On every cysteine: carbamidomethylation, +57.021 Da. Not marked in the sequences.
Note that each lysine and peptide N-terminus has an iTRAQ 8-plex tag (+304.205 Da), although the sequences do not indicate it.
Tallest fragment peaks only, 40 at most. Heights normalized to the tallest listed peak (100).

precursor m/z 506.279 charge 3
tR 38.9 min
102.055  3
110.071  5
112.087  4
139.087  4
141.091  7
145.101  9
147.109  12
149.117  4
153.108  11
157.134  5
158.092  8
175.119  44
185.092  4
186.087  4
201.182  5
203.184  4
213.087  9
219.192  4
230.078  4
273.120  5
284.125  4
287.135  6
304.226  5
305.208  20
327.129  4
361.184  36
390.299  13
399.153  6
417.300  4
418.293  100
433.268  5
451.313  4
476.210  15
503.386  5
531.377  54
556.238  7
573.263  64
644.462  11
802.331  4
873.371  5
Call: IILANDPDADR
Certainty: 99%
Mods: only the fixed ones
Chemical formula: C58[13C]7H109N18[15N]O22
Calculated monoisotopic mass: 1515.8200 Da
Explained intensity: 79%
Observed mass: 1515.815 Da
Residues whose order the peaks leave open: N5-D6, A9-D10
Fragment assignments: 175.119 y1; 361.184 y3; 476.210 y4; 573.263 y5; 287.135 y5++; 802.331 y7; 873.371 y8; 418.293 b1; 531.377 b2; 644.462 b3; 158.092 y1-NH3; 273.120 y2-NH3; 556.238 y5-NH3; 390.299 a1; 503.386 a2; 185.092 DP-CO internal; 186.087 AN internal; 213.087 DP internal; 230.078 ND internal; 284.125 PDA internal; 327.129 NDP internal; 399.153 DPDA internal; 112.087 imm R-NH3

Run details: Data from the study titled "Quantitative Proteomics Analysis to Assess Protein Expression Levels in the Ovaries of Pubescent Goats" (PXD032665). Sample from Capra hircus. Conditions of this sample: strain: Anhui white goat; material: ovary; itraq mix: prepubertal and pubertal ovaries. Enzyme used for proteolysis: trypsin. Data acquired on Q Exactive HF.